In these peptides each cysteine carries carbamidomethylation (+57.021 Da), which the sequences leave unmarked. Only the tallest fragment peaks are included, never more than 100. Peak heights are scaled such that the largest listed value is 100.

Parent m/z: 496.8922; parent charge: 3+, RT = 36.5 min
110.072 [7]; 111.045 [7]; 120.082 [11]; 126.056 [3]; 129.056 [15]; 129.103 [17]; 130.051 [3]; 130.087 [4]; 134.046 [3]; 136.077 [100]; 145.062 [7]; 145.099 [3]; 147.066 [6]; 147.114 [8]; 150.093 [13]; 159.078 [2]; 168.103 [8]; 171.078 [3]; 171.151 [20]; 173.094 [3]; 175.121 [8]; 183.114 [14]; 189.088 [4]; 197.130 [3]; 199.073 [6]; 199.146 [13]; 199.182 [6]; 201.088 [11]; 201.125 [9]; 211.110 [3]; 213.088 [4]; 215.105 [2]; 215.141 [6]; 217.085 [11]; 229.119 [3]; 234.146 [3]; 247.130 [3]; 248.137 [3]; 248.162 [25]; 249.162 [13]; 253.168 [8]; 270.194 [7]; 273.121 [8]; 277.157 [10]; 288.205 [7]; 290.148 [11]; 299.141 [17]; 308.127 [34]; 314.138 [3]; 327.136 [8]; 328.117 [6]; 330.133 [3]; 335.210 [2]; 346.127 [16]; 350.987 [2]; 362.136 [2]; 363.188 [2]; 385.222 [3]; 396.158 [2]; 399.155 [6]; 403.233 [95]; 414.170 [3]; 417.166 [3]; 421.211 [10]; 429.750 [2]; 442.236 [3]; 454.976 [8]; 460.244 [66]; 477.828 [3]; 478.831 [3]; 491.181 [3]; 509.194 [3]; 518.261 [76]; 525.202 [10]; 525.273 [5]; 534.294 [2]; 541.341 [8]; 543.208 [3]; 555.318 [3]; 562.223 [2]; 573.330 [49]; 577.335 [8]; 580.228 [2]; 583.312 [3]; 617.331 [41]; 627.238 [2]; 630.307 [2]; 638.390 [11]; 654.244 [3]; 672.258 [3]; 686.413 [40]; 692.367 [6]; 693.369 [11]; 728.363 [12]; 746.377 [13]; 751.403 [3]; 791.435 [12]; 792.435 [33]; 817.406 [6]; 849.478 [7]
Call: YYSEEAEVDLRD
Posterior probability: 99%
Intensity explained: 40% | Source protein: THO complex subunit 5 (THOC5, Q13769) | Residues: 36-47 | Protein's organism: Homo sapiens | Residues the ladder does not order: none
Peak labels:
| m/z | ion |
|---|---|
| 134.046 | y1 |
| 290.148 | y2 |
| 403.233 | y3 |
| 518.261 | y4 |
| 617.331 | y5 |
| 746.377 | y6 |
| 817.406 | y7 |
| 327.136 | b2 |
| 414.170 | b3 |
| 543.208 | b4 |
| 672.258 | b5 |
| 273.121 | y2-17 |
| 385.222 | y3-18 |
| 728.363 | y6-18 |
| 396.158 | b3-18 |
| 525.202 | b4-18 |
| 654.244 | b5-18 |
| 299.141 | a2 |
| 328.117 | SEE-18 internal |
| 330.133 | EEA internal |
| 346.127 | SEE internal |
| 417.166 | SEEA internal |
| 509.194 | YSEE internal |
| 136.077 | immonium Y |

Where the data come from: The origin of the sample is Homo sapiens. The fragments were produced by HCD.